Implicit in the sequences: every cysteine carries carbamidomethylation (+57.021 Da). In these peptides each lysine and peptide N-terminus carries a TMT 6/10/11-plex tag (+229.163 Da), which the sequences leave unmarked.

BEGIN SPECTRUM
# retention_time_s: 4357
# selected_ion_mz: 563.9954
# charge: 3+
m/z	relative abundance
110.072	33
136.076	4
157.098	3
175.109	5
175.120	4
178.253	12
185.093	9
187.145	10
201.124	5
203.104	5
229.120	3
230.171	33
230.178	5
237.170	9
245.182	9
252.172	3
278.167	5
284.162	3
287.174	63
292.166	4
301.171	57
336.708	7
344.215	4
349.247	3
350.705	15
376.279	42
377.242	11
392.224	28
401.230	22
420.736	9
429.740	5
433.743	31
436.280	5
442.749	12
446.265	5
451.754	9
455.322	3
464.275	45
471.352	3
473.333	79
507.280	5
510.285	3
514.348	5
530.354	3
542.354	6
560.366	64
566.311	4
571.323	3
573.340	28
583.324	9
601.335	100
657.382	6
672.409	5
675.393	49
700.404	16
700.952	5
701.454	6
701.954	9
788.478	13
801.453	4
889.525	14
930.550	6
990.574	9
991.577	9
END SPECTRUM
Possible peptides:
1) FSHVTTIDSPK | 99%
Calculated monoisotopic mass: 1688.9503 Da | Matched intensity: 78% | Bond coverage: 10 of 10 | Source protein: TRAP dicarboxylate transporter, DctP subunit (Dhaf_1067, B8FZQ3) | Taxon: Desulfitobacterium hafniense | Precursor neutral mass: 1688.964 Da | Order not shown by the fragments: none
Marked peaks: 601.335 = b3; 473.333 = y2; 560.366 = y3; 301.171 = b3^2; 675.393 = y4; 464.275 = b2; 376.279 = y1; 230.171 = cleaved tag; 110.072 = immonium H; 392.224 = b5-H2O^2; 573.340 = a3; 401.230 = b5^2; 700.404 = b4; 350.705 = b4^2; 889.525 = y6; 788.478 = y5; 442.749 = b6-H2O^2; 377.242 = b1; 991.577 = y7 13C; 990.574 = y7; 583.324 = b3-H2O; 185.093 = SP internal; 237.170 = y2^2; 451.754 = b6^2; 657.382 = y4-H2O; 542.354 = y3-H2O; 201.124 = VT internal; 436.280 = a2; 672.409 = a4; 446.265 = b2-H2O; 203.104 = TT internal; 175.109 = TT-CO internal; 292.166 = b3-H2O^2; 801.453 = b5; 157.098 = SP-CO internal; 455.322 = y2-H2O; 229.120 = ID internal; 349.247 = a1

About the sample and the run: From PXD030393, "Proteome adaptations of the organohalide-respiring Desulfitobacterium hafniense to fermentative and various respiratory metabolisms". Origin (species): Desulfitobacterium hafniense DCB-2. Cell pellets sonicated, SDS-solubilised, FASP digestion with Lys-C/trypsin, TMT10plex labelling, pooled, OFF-Gel fractionation into 12 fractions; nano RP C18 LC on Orbitrap Fusion Lumos, top-speed DDA with HCD. Sample details: strain: DCB-2; material: cells; extract: OFF-Gel peptide fraction; fraction: 09. Digestion of the proteins employed trypsin. Tandem mass spectra were obtained on Orbitrap Fusion Lumos by means of HCD fragmentation.